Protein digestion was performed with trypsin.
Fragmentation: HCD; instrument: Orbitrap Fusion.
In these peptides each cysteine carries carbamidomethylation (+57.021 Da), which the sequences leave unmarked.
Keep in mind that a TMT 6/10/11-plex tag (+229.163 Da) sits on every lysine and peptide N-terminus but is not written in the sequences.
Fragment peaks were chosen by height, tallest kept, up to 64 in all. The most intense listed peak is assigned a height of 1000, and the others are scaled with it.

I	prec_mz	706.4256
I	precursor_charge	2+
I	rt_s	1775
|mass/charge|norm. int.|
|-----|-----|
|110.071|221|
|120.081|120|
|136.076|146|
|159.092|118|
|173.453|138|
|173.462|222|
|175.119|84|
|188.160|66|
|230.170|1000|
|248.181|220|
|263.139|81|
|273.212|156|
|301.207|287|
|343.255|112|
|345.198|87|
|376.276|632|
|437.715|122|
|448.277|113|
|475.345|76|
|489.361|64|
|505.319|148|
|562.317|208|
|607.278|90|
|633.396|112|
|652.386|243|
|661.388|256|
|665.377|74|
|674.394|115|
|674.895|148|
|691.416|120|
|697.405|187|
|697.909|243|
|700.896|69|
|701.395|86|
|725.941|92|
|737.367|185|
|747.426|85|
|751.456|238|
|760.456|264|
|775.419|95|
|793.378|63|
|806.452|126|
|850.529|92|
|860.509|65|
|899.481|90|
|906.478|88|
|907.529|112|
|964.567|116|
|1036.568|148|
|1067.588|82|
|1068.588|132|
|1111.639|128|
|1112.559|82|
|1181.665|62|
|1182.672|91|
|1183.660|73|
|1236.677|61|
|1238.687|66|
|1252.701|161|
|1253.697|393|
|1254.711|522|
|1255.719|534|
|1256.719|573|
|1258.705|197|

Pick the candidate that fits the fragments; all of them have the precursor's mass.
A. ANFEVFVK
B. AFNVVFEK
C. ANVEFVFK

The answer is B, AFNVVFEK. Matched fragment ions of the b and y series: 7 for A, 14 for B and 4 for C.

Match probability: 90%
Fragment matches:
120.081: imm. F
230.170: whole tag
273.212: a_1
301.207: b_1
376.276: y_1
448.277: b_2
505.319: y_2
562.317: b_3
633.396: a_4
652.386: y_3
661.388: b_4
697.909: precursor-NH3++
751.456: y_4
760.456: b_5
850.529: y_5
907.529: b_6
964.567: y_6
1036.568: b_7
1111.639: y_7